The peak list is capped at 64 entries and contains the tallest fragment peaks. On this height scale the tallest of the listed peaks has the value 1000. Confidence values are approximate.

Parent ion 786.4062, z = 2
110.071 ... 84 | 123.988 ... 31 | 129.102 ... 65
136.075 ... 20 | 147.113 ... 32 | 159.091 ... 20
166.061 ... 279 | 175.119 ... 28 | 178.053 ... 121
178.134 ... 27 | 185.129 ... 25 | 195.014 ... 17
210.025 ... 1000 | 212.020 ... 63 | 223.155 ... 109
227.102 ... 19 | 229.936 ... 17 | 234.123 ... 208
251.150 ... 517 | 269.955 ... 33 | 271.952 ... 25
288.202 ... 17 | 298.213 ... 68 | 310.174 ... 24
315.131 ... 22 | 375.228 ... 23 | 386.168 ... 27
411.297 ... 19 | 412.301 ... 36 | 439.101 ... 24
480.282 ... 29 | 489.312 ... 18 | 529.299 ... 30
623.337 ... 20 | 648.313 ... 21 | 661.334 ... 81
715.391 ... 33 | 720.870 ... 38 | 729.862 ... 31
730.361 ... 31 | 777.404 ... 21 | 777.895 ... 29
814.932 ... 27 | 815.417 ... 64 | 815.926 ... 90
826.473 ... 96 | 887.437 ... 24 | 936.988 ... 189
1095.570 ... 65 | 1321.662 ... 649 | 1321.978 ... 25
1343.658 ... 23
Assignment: IHPESNTALEGLYK
P(correct): 90%
Modified residues: none
Chemical formula: C70H110N18O23
Mass error: -0.8 ppm
Share of listed intensity explained: 39%
Protein: Aminopeptidase N (pepN, Q9HZC5)
Location: 104-117
Residues the ladder does not order: P3-E4, S5-E10, G11-L12
Identified fragments:
mz,ion
147.11,y1 +K
310.17,y2 +Y
480.28,y4 +GL
1095.57,y10
1321.66,y12 +PE
661.33,y12 2+
729.86,y13 2+ +H
251.15,b2 +IH
129.10,y1-H2O
223.16,a2
777.40,parent-H2O 2+
777.90,parent-NH3 2+
110.07,imm(H)
136.08,imm(Y)
730.36,y13 2+ M+1

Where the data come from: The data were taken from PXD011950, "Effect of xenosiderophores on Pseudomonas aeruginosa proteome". This sample is of Pseudomonas aeruginosa PAO1 origin. Sample conditions: strain: PAO1; material: cell lysate; medium: iron-starvation medium. The proteins had been digested by trypsin. The mass spectrometer was Q Exactive.